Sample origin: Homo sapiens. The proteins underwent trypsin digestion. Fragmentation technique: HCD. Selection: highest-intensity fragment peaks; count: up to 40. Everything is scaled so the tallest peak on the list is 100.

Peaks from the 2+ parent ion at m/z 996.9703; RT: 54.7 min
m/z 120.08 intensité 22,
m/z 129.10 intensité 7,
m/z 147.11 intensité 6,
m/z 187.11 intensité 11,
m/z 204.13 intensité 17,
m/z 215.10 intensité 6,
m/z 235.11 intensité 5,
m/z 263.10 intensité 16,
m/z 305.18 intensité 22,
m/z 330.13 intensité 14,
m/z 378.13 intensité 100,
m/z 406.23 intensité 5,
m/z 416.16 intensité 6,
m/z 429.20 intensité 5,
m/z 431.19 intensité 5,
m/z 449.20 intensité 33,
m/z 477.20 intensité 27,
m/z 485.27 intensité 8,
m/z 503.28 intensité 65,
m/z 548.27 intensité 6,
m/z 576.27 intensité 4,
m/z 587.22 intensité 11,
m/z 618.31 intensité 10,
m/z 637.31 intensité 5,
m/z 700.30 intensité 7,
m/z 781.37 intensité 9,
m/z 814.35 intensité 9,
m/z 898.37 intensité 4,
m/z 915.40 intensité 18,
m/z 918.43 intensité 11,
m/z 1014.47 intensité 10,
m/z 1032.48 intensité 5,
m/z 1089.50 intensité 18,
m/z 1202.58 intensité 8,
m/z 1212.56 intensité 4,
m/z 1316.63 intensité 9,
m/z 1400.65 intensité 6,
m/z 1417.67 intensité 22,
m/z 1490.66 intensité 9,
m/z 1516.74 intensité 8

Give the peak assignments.
147.11	y1
204.13	y2
305.18	y3
406.23	y4
503.28	y5
618.31	y6
781.37	y7
918.43	y8
1032.48	y9
1089.50	y10
1202.58	y11
1316.63	y12
1417.67	y13
1516.74	y14
263.10	b2
378.13	b3
477.20	b4
576.27	b5
1212.56	b11
1490.66	b13
129.10	y1-H2O
187.11	y2-NH3
485.27	y5-H2O
1014.47	y9-H2O
1400.65	y13-NH3
915.40	b17-NH3²⁺
235.11	a2
449.20	a4
548.27	a5
215.10	DV internal
330.13	DDV internal
416.16	HYD internal
429.20	DDVV internal
120.08	imm F

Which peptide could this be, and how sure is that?
FDDVVTNLGNHYDPTTGK (confidence 0.99)

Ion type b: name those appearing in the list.
b2, b3, b4, b5, b11 and b13.

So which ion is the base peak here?
At m/z 378.13: b3, corresponding to the first 3 residues (FDD), charge 1+.

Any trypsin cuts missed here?
Count: 0.